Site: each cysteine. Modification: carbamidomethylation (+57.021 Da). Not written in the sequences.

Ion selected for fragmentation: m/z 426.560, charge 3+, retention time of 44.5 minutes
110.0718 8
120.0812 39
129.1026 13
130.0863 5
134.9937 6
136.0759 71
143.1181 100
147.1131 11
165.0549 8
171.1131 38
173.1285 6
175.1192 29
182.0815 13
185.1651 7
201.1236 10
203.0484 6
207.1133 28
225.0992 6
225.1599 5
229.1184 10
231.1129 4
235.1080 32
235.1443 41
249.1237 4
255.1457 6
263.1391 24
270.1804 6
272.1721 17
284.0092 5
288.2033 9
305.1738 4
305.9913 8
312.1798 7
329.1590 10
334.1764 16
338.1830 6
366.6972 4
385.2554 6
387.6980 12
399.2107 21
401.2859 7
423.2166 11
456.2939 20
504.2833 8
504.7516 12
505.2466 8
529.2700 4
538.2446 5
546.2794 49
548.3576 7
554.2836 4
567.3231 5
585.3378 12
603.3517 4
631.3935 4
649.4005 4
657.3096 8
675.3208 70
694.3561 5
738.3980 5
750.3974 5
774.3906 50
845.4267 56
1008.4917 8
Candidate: GLVYAVEFSHR - confident
Modifications: none
Bonds covered: 9 of 10
Observed mass: 1276.658 Da
Residues the ladder does not order: G1-L2
Assigned peaks: y1 +R 175.12, y2 +H 312.18, y3 +S 399.21, y4 +F 546.28, y5 +E 675.32, y6 +V 774.39, y6(2+) 387.70, y7 +A 845.43, y7(2+) 423.22, y8 +Y 1008.49, y8(2+) 504.75, y9(2+) +V 554.28, b2 +GL 171.11, b3 +V 270.18, b5 +YA 504.28, b6 +V 603.35, y5-H2O 657.31, y5-H2O(2+) 329.16, b6-H2O 585.34, a2 143.12, int. VE-CO 201.12, int. YA-CO 207.11, int. SH 225.10, int. VE 229.12, int. YA 235.11, int. VY-CO 235.14, int. VY 263.14, int. VYA 334.18, immonium H 110.07, immonium F 120.08, immonium Y 136.08

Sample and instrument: Organism: Homo sapiens. Acquired with HCD fragmentation.